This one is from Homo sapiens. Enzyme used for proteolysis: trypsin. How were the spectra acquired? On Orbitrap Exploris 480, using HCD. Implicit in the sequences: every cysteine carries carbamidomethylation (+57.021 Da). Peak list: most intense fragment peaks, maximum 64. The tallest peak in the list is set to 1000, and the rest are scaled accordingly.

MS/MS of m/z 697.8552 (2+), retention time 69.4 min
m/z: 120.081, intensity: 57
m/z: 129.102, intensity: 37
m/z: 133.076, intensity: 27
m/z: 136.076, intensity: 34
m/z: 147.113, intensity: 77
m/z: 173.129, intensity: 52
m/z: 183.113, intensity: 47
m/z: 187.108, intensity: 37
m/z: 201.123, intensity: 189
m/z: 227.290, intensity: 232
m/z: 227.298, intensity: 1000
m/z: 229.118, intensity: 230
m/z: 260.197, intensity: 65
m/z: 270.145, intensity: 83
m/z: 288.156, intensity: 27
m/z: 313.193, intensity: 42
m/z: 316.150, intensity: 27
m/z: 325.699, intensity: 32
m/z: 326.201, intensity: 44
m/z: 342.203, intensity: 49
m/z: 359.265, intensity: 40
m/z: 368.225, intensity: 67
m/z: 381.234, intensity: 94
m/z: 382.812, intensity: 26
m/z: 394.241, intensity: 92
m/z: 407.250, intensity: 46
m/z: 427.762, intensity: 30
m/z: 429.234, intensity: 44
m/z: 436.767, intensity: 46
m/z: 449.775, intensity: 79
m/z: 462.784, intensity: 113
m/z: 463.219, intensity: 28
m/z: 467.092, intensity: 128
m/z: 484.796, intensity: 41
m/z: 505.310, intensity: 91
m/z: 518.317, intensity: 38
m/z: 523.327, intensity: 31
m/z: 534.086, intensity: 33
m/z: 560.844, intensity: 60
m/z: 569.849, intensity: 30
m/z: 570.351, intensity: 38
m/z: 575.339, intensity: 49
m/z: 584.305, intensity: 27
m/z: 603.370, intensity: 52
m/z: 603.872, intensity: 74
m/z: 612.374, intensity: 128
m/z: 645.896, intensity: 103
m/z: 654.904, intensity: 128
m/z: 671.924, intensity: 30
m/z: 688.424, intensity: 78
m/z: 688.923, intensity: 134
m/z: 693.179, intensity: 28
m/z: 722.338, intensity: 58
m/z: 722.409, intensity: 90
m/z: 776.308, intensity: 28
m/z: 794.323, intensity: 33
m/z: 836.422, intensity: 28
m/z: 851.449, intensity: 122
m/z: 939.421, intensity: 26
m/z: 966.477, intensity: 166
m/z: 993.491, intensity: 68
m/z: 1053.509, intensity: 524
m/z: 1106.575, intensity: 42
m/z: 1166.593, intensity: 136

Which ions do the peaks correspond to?
  120.081 F immonium
  129.102 y1-H2O
  147.113 y1
  201.123 a2
  229.118 b2
  260.197 y2
  316.150 internal DIS
  342.203 b3
  359.265 y3
  429.234 b4
  463.219 internal FSEV
  575.339 y5
  722.409 y6
  851.449 y7
  966.477 y8
  1053.509 y9
  1166.593 y10

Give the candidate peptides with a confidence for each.
LDISDEFSEVIK
Estimated probability: 99%

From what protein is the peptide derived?
EH domain-containing protein 3 (EHD3, Q9NZN3), residues 194 to 205 (other genes whose proteins hold it: 1).

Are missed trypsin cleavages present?
None were missed.